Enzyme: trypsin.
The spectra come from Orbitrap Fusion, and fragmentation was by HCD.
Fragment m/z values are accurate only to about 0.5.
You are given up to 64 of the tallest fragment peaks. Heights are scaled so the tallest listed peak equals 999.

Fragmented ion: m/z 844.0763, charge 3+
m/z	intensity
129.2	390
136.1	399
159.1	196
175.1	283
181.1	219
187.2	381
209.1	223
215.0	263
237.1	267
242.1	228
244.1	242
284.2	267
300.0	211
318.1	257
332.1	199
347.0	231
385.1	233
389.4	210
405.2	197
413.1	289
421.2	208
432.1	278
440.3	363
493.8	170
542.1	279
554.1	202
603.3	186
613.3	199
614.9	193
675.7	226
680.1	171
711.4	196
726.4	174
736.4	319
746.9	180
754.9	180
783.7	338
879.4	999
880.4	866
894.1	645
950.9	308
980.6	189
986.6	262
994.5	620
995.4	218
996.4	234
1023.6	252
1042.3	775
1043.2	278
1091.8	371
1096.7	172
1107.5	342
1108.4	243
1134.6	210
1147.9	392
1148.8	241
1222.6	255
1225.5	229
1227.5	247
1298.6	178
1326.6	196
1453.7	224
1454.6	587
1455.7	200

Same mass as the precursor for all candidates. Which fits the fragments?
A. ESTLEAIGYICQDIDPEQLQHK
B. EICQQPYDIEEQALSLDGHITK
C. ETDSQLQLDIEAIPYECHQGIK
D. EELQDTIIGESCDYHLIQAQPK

A - ESTLEAIGYICQDIDPEQLQHK. The counts of b and y ions that match are 13 for A, 2 for B, 3 for C and 3 for D.

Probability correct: 0.99
Fragment assignments:
284.2 y2
879.4 y7
440.3 y7++
994.5 y8
1107.5 y9
1222.6 y10
675.7 y11++
1453.7 y12
783.7 y13++
894.1 y15++
950.9 y16++
318.1 b3
129.2 y1-H2O
300.0 b3-H2O
413.1 b4-H2O
613.3 b6-H2O
726.4 b7-H2O
136.1 imm. Y
995.4 y8 isotope
1108.4 y9 isotope